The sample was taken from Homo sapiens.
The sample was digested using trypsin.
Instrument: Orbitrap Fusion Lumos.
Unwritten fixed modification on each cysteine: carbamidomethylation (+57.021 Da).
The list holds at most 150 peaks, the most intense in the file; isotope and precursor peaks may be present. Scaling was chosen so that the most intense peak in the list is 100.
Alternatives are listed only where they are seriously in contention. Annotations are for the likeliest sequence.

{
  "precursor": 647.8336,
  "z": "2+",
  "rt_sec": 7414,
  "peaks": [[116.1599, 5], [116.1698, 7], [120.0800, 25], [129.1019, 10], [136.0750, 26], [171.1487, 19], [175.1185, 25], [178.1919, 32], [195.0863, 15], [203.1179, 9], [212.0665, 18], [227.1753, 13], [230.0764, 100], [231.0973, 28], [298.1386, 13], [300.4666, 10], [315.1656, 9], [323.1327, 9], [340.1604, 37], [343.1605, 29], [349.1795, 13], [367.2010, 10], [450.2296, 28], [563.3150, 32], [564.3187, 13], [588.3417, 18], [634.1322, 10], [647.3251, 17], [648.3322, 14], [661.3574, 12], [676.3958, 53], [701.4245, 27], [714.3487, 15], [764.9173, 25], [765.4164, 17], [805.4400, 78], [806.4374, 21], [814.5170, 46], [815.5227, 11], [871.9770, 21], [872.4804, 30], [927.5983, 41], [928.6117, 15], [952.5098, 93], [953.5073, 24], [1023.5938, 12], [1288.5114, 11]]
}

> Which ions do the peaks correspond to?
F immonium = 120.0800; y1+ = 175.1185; b2-H2O+ = 212.0665; int. II = 227.1753; b2+ = 230.0764; a3+ = 315.1656; b3+ = 343.1605; y3+ = 349.1795; y4+ = 450.2296; y5+ = 563.3150; y5+ iso1 = 564.3187; y6+ = 676.3958; b6-H2O+ = 714.3487; y7+ = 805.4400; y7+ iso1 = 806.4374; y8+ = 952.5098; y8+ iso1 = 953.5073

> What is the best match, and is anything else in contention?
DNLFEIITSSR [very strong, 99%]

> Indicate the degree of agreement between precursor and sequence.
The theoretical m/z is 647.8355, which gives an error of -3.0 ppm.

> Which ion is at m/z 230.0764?
At m/z 230.0764 the ion is b2+, which denotes the first 2 residues (DN), charge 1+.